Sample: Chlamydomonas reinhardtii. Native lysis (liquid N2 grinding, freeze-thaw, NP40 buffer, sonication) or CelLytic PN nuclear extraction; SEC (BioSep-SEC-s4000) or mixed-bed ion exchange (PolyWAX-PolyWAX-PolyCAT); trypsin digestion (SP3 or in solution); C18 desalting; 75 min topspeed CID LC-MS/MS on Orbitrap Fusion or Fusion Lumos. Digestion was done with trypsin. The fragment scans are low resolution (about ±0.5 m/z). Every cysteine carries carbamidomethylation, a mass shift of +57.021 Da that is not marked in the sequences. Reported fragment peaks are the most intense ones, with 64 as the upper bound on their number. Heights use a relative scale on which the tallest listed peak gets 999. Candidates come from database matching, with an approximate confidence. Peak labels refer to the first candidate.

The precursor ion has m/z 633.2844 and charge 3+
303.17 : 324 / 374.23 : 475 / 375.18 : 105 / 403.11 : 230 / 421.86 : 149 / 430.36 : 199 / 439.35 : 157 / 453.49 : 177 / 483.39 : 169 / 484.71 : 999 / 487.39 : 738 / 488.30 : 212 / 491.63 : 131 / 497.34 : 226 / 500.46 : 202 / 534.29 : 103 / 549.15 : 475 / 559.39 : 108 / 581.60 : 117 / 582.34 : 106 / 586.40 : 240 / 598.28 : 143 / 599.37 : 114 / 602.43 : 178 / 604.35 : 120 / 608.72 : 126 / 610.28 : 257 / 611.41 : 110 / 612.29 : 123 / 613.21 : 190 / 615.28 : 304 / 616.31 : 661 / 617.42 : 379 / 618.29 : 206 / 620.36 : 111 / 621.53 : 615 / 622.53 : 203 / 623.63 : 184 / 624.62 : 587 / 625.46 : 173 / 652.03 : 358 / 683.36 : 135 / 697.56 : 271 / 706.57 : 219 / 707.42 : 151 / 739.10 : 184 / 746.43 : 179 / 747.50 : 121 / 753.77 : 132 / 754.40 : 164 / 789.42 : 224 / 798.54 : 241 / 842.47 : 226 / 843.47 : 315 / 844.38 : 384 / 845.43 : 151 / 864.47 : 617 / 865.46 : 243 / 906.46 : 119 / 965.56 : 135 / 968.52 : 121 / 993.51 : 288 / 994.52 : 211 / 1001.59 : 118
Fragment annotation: y3+ = 303.17; y4+ = 374.23; y5+ = 487.39; y6+ = 586.40; y7+ = 746.43; y8+ = 906.46; y9+ = 993.51; b12++ = 706.57; b14++ = 798.54; y4+ M+1 = 375.18; y5+ M+1 = 488.30; y9+ M+1 = 994.52
Putative peptide: ESGKENPYSCCVLAGAR 0.90
Formula: C77H124N24O28S2
Precursor error: -7.6 ppm
Explained intensity: 21%
Cleavages seen: 7 of 16
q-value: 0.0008
Protein's organism: Chlamydomonas reinhardtii
Residues the ladder does not order: E1-Y8, G15-R17